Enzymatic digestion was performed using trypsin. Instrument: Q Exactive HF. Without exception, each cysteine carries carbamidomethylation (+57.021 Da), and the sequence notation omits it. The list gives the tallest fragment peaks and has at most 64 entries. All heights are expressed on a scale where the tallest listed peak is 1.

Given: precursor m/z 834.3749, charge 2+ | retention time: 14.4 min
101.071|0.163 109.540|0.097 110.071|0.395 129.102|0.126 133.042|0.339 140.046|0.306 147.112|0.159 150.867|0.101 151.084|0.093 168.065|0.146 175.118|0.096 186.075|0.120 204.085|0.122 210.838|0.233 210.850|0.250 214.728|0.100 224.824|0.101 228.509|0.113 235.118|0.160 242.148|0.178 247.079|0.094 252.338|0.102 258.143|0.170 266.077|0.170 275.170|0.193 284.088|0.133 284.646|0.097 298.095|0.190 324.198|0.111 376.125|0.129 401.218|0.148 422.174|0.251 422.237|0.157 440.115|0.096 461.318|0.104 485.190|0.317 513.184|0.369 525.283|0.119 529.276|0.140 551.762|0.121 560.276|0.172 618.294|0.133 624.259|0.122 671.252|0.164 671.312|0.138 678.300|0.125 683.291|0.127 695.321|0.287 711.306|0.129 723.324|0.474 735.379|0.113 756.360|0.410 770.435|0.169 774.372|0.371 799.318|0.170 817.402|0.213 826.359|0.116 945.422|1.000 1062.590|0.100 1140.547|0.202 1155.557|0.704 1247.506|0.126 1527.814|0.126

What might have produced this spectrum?
NTCHPIPHCEFQK (99%)

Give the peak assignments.
101.07 [Imm-Q]; 110.07 [Imm-H]; 129.10 [y1-H2O]; 133.04 [Imm-C(cam)]; 147.11 [y1]; 258.14 [y2-NH3]; 275.17 [y2]; 376.13 [b3]; 422.24 [y3]; 485.19 [a4]; 513.18 [b4]; 671.25 [int. PHCEF]; 695.32 [a6]; 711.31 [y5]; 723.32 [b6]; 799.32 [int. PHCEFQ]; 945.42 [y7]; 1155.56 [y9]

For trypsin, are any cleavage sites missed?
Zero.